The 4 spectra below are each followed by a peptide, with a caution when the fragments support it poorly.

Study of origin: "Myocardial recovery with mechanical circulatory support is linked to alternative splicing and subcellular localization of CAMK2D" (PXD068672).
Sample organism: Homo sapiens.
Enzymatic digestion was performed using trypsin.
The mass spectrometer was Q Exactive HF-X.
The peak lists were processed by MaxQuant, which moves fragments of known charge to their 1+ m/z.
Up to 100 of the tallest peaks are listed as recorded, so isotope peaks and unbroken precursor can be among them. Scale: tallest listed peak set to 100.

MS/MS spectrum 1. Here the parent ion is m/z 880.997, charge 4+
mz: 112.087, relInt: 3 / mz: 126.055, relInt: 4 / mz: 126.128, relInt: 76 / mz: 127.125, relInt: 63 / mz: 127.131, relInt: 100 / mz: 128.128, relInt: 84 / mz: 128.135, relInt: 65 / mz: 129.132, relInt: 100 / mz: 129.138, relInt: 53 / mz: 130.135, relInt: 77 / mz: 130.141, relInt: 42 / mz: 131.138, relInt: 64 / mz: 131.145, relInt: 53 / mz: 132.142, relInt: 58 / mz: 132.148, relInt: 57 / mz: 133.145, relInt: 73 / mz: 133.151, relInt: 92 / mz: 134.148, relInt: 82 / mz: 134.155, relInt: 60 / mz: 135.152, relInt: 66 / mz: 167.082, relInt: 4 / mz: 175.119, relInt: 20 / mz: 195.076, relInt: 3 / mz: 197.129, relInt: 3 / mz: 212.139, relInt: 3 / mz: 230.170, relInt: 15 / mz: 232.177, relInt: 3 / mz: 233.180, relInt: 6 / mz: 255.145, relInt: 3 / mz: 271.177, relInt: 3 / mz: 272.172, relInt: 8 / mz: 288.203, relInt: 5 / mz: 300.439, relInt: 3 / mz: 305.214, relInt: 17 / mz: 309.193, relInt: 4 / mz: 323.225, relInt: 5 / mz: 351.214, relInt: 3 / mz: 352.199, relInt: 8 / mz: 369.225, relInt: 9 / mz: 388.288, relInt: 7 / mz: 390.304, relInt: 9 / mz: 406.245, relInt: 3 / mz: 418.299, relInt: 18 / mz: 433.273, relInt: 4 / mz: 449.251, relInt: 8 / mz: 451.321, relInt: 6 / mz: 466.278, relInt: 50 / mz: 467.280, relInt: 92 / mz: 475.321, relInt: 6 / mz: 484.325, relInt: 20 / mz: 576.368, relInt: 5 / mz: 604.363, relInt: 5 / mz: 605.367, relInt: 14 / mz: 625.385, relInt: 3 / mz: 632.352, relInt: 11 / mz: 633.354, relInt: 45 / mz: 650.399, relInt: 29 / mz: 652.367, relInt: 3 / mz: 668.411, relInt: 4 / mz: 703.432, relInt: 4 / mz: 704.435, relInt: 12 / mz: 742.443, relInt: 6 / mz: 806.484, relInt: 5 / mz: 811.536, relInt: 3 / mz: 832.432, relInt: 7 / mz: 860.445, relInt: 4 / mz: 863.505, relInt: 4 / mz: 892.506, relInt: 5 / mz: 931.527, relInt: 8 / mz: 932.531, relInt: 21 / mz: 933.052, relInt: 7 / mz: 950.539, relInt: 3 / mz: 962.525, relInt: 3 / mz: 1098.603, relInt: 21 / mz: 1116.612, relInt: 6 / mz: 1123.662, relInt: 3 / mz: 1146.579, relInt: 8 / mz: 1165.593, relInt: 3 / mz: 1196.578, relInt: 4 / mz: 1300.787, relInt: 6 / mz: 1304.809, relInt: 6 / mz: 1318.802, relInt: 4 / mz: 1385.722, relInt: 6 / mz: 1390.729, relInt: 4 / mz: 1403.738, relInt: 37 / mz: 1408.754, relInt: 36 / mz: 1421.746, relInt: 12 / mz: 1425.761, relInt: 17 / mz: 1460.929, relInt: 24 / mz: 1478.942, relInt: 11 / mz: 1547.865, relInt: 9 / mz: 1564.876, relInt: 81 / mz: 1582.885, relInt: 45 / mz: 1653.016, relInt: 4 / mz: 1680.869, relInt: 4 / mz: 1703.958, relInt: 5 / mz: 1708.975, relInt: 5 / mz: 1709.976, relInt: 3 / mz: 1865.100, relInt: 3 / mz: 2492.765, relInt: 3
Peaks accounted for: 112.087 (immonium R-NH3) | 126.128 (reporter ion) | 127.125 (reporter ion) | 127.131 (reporter ion) | 128.128 (reporter ion) | 128.135 (reporter ion) | 129.132 (reporter ion) | 129.138 (reporter ion) | 130.135 (reporter ion) | 130.141 (reporter ion) | 131.138 (reporter ion) | 131.145 (reporter ion) | 132.142 (reporter ion) | 132.148 (reporter ion) | 133.145 (reporter ion) | 133.151 (reporter ion) | 134.148 (reporter ion) | 134.155 (reporter ion) | 135.152 (reporter ion) | 175.119 (y1) | 271.177 (y2-NH3) | 288.203 (y2) | 305.214 (intact tag) | 433.273 (b1) | 484.325 (y4) | 650.399 (y6-H3PO4) | 933.052 (b8^2) | 1123.662 (b4) | 1653.016 (b6) | 1865.100 (b8)
Likeliest peptide: (+304.21)-QEEK(+304.21)PK(+304.21)PDPVLK(+304.21)S(+79.97)PS(+79.97)PVLR (prob. 0.90)

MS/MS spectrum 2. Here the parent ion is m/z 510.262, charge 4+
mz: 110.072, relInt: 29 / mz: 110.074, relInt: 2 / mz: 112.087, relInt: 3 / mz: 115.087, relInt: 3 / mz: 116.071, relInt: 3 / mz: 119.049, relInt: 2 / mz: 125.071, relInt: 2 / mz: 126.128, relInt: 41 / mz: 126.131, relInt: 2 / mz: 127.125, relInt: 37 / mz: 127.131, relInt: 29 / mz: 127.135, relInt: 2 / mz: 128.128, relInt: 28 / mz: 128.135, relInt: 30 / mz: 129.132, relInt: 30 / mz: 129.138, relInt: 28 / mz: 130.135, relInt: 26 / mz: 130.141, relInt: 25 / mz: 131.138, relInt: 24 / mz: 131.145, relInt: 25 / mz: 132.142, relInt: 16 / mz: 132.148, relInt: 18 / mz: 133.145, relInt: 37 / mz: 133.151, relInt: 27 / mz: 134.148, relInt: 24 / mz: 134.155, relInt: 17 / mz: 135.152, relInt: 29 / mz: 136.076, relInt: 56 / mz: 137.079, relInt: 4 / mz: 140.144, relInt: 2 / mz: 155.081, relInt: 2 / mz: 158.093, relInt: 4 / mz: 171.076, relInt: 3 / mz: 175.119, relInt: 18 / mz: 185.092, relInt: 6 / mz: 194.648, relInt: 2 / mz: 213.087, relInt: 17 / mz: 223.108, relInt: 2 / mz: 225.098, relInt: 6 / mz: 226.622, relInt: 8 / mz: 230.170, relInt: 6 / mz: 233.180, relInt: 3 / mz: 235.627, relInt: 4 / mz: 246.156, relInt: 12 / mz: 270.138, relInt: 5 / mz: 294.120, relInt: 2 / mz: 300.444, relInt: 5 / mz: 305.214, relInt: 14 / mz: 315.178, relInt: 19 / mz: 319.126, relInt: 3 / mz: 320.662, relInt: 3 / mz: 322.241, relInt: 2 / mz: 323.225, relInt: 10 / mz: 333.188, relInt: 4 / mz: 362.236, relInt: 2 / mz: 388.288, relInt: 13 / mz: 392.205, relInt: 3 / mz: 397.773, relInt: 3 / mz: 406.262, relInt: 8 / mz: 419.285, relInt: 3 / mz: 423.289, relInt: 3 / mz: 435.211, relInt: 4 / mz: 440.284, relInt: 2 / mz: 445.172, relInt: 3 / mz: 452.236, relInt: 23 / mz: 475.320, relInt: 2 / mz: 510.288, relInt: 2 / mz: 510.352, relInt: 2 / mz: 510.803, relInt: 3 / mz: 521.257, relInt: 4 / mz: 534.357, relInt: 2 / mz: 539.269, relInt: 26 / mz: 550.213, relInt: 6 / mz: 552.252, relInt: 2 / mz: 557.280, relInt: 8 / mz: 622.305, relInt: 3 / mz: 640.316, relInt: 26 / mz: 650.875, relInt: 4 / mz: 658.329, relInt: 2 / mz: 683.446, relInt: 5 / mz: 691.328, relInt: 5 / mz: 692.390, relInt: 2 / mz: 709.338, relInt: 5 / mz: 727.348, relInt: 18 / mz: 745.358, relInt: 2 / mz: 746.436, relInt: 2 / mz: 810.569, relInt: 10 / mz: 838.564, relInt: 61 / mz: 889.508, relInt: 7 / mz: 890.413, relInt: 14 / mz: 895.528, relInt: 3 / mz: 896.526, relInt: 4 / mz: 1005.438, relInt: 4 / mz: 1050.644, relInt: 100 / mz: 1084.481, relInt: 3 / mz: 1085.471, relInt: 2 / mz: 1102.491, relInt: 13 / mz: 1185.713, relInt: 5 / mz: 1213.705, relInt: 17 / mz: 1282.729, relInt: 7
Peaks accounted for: 110.072 (immonium H) | 112.087 (immonium R-NH3) | 126.128 (reporter ion) | 126.131 (reporter ion) | 127.125 (reporter ion) | 127.131 (reporter ion) | 127.135 (reporter ion) | 128.128 (reporter ion) | 128.135 (reporter ion) | 129.132 (reporter ion) | 129.138 (reporter ion) | 130.135 (reporter ion) | 130.141 (reporter ion) | 131.138 (reporter ion) | 131.145 (reporter ion) | 132.142 (reporter ion) | 132.148 (reporter ion) | 133.145 (reporter ion) | 133.151 (reporter ion) | 134.148 (reporter ion) | 134.155 (reporter ion) | 135.152 (reporter ion) | 136.076 (immonium Y) | 137.079 (immonium Y 13C) | 158.093 (y1-NH3) | 175.119 (y1) | 213.087 (y5^3) | 225.098 (internal-SH) | 226.622 (y4-H3PO4^2) | 246.156 (y2) | 270.138 (y5-H3PO4^2) | 305.214 (intact tag) | 315.178 (y3-H3PO4) | 319.126 (y5^2) | 320.662 (y6-H3PO4^2) | 406.262 (b1) | 452.236 (y4-H3PO4) | 539.269 (y5-H3PO4) | 550.213 (y4) | 640.316 (y6-H3PO4) | 650.875 (b6^2) | 692.390 (b7-H2O^2) | 727.348 (y7-H3PO4) | 810.569 (a2) | 838.564 (b2) | 890.413 (y8-H3PO4) | 1005.438 (y9-H3PO4) | 1050.644 (b4) | 1102.491 (y10-H3PO4) | 1185.713 (a5) | 1213.705 (b5) | 1282.729 (b6-H2O)
Likeliest peptide: (+304.21)-TK(+304.21)PDYSTSHS(+79.97)AR (prob. 0.98)

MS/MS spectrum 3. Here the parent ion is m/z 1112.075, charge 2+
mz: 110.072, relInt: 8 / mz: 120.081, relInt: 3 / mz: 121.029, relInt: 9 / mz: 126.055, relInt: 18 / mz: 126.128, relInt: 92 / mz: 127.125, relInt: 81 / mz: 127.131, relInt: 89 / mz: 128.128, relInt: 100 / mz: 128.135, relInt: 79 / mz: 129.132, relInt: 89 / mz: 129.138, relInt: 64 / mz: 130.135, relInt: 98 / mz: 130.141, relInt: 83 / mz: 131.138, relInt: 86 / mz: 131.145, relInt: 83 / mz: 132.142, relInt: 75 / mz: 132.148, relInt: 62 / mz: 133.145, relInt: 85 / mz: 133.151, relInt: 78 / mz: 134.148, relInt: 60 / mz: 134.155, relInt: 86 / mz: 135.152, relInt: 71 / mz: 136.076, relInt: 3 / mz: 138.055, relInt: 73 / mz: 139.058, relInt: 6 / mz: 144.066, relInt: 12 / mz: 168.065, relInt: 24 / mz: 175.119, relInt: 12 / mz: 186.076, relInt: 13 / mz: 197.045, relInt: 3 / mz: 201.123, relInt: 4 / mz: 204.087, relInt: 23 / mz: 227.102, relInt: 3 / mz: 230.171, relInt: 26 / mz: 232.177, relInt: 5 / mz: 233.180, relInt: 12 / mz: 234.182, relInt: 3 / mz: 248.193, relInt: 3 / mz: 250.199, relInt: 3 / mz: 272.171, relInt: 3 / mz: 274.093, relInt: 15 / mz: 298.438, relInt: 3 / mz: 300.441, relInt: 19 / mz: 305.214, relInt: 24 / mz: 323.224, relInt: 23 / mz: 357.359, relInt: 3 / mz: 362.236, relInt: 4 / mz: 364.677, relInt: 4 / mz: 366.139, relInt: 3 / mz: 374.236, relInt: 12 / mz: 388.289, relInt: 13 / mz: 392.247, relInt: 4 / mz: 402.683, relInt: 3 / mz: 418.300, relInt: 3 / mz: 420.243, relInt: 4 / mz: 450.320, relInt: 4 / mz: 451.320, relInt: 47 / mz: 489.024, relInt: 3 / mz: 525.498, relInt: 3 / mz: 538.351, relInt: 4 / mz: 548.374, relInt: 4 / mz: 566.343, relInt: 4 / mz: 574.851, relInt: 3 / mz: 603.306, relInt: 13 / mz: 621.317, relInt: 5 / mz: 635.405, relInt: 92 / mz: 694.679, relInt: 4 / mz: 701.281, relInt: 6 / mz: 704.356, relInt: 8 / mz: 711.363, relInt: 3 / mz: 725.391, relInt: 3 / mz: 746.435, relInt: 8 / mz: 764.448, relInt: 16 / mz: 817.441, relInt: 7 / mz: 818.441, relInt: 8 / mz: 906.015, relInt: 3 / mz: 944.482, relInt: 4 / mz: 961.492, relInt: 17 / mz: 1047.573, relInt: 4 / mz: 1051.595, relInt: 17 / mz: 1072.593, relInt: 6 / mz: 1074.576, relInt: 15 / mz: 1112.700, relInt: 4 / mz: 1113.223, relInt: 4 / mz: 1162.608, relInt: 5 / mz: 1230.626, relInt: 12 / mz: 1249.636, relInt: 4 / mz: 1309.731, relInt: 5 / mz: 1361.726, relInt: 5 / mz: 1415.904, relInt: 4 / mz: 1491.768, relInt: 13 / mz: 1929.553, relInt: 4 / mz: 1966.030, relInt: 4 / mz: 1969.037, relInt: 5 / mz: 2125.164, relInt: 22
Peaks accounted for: 126.128 (reporter ion) | 127.125 (reporter ion) | 127.131 (reporter ion) | 128.128 (reporter ion) | 128.135 (reporter ion) | 129.132 (reporter ion) | 129.138 (reporter ion) | 130.135 (reporter ion) | 130.141 (reporter ion) | 131.138 (reporter ion) | 131.145 (reporter ion) | 132.142 (reporter ion) | 132.148 (reporter ion) | 133.145 (reporter ion) | 133.151 (reporter ion) | 134.148 (reporter ion) | 134.155 (reporter ion) | 135.152 (reporter ion) | 305.214 (intact tag) | 451.320 (y1) | 538.351 (y2) | 603.306 (b3-H3PO4) | 635.405 (y3) | 701.281 (b3) | 704.356 (b4-H3PO4) | 746.435 (y4-H2O) | 764.448 (y4) | 817.441 (b5-H3PO4) | 961.492 (b7-H3PO4) | 1051.595 (y7) | 1074.576 (b8-H3PO4) | 1361.726 (b11-H3PO4)
Likeliest peptide: (+304.21)-S(+79.97)NDTLSGISSIEPSK(+304.21) (prob. 0.55); alternatively (+304.21)-SNDT(+79.97)LSGISSIEPSK(+304.21) (prob. 0.35); alternatively (+304.21)-SNDTLS(+79.97)GISSIEPSK(+304.21) (prob. 0.10)

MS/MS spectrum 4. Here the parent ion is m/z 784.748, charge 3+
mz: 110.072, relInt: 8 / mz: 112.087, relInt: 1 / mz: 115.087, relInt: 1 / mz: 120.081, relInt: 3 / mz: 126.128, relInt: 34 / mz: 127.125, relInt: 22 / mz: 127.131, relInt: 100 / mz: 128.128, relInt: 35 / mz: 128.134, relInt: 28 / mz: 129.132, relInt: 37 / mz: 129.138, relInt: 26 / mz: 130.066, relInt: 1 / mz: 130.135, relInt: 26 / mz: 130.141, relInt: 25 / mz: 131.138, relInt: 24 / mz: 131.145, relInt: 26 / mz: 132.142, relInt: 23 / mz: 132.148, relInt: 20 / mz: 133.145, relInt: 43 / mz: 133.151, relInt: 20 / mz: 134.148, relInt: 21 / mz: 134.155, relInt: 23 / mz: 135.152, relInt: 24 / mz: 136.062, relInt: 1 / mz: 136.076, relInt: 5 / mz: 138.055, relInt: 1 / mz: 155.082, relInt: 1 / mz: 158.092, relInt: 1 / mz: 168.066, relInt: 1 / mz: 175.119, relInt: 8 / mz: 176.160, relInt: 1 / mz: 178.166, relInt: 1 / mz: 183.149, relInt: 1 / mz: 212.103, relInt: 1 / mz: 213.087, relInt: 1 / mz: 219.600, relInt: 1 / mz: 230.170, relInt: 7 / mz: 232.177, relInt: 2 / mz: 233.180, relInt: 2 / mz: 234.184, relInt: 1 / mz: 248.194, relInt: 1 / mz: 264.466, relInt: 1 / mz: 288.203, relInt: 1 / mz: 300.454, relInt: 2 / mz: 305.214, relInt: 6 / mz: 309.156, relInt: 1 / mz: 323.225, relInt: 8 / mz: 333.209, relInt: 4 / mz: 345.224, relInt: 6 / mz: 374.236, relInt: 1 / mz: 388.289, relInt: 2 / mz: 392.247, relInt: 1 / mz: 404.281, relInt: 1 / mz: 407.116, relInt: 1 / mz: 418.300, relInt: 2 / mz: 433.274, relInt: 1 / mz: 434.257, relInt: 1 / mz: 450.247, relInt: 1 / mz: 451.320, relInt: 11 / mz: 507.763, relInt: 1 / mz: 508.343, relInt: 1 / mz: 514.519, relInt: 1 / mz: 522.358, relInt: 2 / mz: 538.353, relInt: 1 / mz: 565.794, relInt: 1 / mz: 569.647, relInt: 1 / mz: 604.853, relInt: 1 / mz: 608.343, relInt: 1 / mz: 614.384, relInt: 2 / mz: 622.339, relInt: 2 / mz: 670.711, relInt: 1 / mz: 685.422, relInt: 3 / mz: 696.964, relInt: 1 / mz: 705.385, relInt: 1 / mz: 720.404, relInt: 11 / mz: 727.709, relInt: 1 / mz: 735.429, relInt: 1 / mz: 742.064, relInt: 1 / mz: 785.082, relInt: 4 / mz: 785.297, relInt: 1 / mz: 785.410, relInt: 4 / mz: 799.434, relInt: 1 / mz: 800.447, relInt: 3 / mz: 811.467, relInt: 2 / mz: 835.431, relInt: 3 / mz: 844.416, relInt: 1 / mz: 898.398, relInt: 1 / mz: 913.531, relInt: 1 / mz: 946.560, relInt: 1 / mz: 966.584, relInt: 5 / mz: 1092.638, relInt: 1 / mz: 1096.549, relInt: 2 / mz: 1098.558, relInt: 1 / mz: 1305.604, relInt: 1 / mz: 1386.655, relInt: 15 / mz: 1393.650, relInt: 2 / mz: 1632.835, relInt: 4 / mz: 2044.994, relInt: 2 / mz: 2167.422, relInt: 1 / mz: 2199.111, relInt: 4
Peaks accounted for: 112.087 (immonium R-NH3) | 120.081 (immonium F) | 126.128 (reporter ion) | 127.125 (reporter ion) | 127.131 (reporter ion) | 128.128 (reporter ion) | 128.134 (reporter ion) | 129.132 (reporter ion) | 129.138 (reporter ion) | 130.135 (reporter ion) | 130.141 (reporter ion) | 131.138 (reporter ion) | 131.145 (reporter ion) | 132.142 (reporter ion) | 132.148 (reporter ion) | 133.145 (reporter ion) | 133.151 (reporter ion) | 134.148 (reporter ion) | 134.155 (reporter ion) | 135.152 (reporter ion) | 136.076 (immonium Y) | 158.092 (y1-NH3) | 175.119 (y1) | 288.203 (y2) | 305.214 (intact tag) | 345.224 (y3) | 720.404 (y6) | 835.431 (y7) | 966.584 (b3) | 1386.655 (y12) | 1632.835 (b9)
Likeliest peptide: (+304.21)-NK(+304.21)DTGTYEDFVEGLR (prob. 0.90)